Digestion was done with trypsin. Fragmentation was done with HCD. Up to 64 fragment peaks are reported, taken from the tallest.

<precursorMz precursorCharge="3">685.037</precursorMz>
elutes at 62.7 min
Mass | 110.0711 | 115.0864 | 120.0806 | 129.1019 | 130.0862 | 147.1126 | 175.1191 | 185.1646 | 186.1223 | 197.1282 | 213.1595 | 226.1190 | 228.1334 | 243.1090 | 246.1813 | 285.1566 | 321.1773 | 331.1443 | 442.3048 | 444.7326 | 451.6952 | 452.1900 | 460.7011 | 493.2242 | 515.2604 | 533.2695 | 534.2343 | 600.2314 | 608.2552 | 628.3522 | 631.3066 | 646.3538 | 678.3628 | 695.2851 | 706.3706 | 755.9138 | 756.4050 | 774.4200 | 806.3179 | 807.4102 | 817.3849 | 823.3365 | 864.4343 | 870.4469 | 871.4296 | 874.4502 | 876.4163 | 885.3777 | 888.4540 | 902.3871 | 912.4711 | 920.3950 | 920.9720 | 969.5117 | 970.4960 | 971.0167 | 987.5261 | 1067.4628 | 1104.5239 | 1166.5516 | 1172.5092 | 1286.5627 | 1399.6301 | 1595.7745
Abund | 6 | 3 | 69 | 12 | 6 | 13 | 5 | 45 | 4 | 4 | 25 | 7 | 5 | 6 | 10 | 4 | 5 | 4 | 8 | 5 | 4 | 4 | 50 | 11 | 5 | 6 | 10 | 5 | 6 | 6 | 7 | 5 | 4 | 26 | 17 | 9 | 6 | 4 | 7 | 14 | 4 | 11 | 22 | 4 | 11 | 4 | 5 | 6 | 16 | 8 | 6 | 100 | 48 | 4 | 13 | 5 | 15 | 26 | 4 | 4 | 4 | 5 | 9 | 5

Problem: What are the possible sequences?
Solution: {"LVLNCVGPYRFYGEPVVK": 0.99}

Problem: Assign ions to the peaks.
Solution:
m/z 147.1126: y(1)
m/z 246.1813: y(2)
m/z 442.3048: y(4)
m/z 706.3706: y(12) 2+
m/z 807.4102: y(14) 2+
m/z 864.4343: y(15) 2+
m/z 920.9720: y(16) 2+
m/z 213.1595: b(2)
m/z 129.1019: y(1)-H2O
m/z 130.0862: y(1)-NH3
m/z 185.1646: a(2)
m/z 331.1443: internal LNC
m/z 120.0806: Imm-F

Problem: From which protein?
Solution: Saccharopine dehydrogenase-like oxidoreductase (Sccpdh, Q8R127, Mus musculus), residues 94 to 111.

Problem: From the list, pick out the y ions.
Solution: y1, y2, y4, y12, y14, y15 and y16.

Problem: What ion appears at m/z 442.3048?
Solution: The annotation at m/z 442.3048 is y(4), which stands for the last 4 residues (PVVK), charge 1+.